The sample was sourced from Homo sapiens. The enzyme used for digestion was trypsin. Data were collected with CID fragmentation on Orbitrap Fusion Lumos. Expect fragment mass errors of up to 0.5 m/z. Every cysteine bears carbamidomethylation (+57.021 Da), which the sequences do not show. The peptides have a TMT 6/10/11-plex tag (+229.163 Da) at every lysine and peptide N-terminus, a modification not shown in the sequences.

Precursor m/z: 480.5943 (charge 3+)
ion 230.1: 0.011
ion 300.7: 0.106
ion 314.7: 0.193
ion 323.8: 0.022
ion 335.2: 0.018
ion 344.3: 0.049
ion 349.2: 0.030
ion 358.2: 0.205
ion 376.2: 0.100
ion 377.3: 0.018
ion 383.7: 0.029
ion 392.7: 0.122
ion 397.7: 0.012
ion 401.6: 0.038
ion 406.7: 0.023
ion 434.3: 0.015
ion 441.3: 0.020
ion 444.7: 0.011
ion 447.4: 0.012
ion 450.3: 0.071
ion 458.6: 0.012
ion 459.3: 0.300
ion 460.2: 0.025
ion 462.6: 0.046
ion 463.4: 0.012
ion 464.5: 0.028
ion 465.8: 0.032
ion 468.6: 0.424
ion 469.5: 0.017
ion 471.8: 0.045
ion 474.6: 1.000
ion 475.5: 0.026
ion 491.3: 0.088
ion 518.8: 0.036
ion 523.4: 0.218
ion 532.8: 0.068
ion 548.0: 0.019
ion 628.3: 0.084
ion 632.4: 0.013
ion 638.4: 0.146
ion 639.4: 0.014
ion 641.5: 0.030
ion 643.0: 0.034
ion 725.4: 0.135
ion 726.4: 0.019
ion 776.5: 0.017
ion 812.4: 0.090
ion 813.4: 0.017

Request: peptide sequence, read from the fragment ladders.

Given a precursor m/z of 480.5943 and a charge of 3+, the neutral mass equals 1438.761 Da.

The y ions, taken from the C-terminus, build up from water plus a proton (19.018):
y1 376.2: +357.2 = K(+229.16)
y2 523.4: +147.2 = F
y3 638.4: +115.0 = D
y4 725.4: +87.0 = S
y5 812.4: +87.0 = S
Gap between the last y ion and the whole peptide (MH+): 627.4 = a stretch that the mass alone does not identify

b series from the N-terminal end, starting value H+ (1.007):
b? 491.3: +490.3 = a gap that could be C(+57.02) + T, or F + N, or M(+15.99) + N, after taking off the terminal +229.16
b? 628.3: +137.0 = H

Result: [490.3]HSSDFK, incomplete where a mass is shown.

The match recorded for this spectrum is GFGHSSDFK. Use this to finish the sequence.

Gap 490.3 -> [+229.1629]-GFG (490.274)
Peptide mass: 1438.761 Da (calculated).

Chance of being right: 99%
Identified fragments: b4²⁺ = 314.7, b5-H2O²⁺ = 349.2, b5²⁺ or y1-H2O = 358.2, y1 = 376.2, y1 M+1 = 377.3, b6-H2O²⁺ = 392.7, b6²⁺ = 401.6, y5²⁺ = 406.7, b7-H2O²⁺ = 450.3, b7²⁺ = 459.3, precursor-H2O³⁺ = 474.6, b3 = 491.3, y2 = 523.4, b8²⁺ = 532.8, b4 = 628.3, y3 = 638.4, y3 M+1 = 639.4, y4 = 725.4, y4 M+1 = 726.4, y5 = 812.4, y5 M+1 = 813.4